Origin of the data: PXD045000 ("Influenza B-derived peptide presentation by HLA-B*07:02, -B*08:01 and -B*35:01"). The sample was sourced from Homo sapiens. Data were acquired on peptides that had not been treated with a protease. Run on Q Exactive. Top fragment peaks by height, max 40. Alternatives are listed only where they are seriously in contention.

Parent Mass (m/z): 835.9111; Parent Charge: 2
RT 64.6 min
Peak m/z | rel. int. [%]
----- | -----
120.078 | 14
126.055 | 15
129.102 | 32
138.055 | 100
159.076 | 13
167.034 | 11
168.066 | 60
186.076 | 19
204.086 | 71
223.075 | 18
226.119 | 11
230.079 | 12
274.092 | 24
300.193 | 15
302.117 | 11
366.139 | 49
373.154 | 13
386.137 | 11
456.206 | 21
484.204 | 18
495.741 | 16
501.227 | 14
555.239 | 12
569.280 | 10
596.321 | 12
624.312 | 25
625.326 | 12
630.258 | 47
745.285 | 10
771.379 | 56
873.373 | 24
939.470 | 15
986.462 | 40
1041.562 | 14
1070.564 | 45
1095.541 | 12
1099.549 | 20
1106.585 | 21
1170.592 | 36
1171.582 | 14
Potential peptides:
* GTDNIALLKDPFYM[+15.9949]G (secure)
Modifications: oxidation on M14
Calculated mass: 1669.8022 Da
Precursor error: +3.3 ppm
Explained intensity: 31%
Bonds covered: 9 of 14
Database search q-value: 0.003
From protein: NAD-dependent malic enzyme, mitochondrial (ME2, P23368)
Position in protein: 206-220
Precursor neutral mass: 1669.808 Da
Peaks accounted for:
- 223.075: y_2
- 386.137: y_3
- 630.258: y_5
- 745.285: y_6
- 873.373: y_7
- 986.462: y_8
- 1099.549: y_9
- 1170.592: y_10
- 159.076: b_2
- 501.227: b_5
- 1041.562: b_10
- 1106.585: y_10-CH4SO
- 484.204: b_5-NH3
- 555.239: b_6-NH3
- 120.078: imm F